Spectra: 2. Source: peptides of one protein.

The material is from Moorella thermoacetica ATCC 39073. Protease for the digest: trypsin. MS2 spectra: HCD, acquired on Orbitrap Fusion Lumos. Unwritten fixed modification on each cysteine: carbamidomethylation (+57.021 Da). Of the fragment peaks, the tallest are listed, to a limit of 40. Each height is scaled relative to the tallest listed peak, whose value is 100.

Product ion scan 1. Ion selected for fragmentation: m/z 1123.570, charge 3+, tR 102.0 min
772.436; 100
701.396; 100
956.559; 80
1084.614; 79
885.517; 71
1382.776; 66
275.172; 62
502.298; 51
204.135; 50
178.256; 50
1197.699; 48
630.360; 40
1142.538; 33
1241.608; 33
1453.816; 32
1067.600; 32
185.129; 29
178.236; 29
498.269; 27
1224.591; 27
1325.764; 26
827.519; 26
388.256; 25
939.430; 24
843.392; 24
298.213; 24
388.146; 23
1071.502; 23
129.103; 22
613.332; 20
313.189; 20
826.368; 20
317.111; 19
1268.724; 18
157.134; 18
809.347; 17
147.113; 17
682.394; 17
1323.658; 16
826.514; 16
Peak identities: y1 147.113 | y2 204.135 | y3 275.172 | y4 388.256 | y5 502.298 | y6 630.360 | y7 701.396 | y8 772.436 | y9 885.517 | y10 956.559 | y11 1084.614 | y12 1197.699 | y13 1268.724 | y14 1325.764 | y15 1382.776 | y16 1453.816 | b2 185.129 | b8 843.392 | b10 1071.502 | b11 1142.538 | b12 1241.608 | y1-H2O 129.103 | y6-NH3 613.332 | b8-NH3 826.368 | b12-NH3 1224.591 | b13-NH3 1323.658 | a2 157.134 | internal AIQ 313.189 | internal SND 317.111 | internal ASND 388.146
Proposed sequence: ALTSNNNQIDAVVASNDSTAGGAIQALAAQNLAGK
Probability correct: 0.99

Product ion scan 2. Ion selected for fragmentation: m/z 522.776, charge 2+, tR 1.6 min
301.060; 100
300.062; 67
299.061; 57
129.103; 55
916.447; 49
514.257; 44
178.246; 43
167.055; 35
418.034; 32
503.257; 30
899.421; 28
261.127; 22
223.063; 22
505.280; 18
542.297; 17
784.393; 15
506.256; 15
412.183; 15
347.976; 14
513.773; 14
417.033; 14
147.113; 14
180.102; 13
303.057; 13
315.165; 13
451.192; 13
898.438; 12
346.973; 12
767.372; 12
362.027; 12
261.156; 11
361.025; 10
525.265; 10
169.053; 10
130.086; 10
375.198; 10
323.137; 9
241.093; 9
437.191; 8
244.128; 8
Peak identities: y1 147.113 | y2 261.156 | y3 375.198 | y5 503.257 | y9 916.447 | b3 315.165 | b5 542.297 | b8 784.393 | b9 898.438 | y1-H2O 129.103 | y1-NH3 130.086 | y2-NH3 244.128 | y9-NH3 899.421 | b4-NH3 412.183 | b5-NH3 525.265 | b8-NH3 767.372 | prec-H2O++ 513.773 | prec-NH3++ 514.257
Proposed sequence: KGENIGANNK
Probability correct: 0.99

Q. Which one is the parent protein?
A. D-xylose-binding periplasmic protein (Moth_2022, Q2RGX1).

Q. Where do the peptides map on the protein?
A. ALTSNNNQIDAVVASNDSTAGGAIQALAAQNLAGK (227-261), KGENIGANNK (306-315).

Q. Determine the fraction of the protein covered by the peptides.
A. They cover 45 of 381 residues (12%).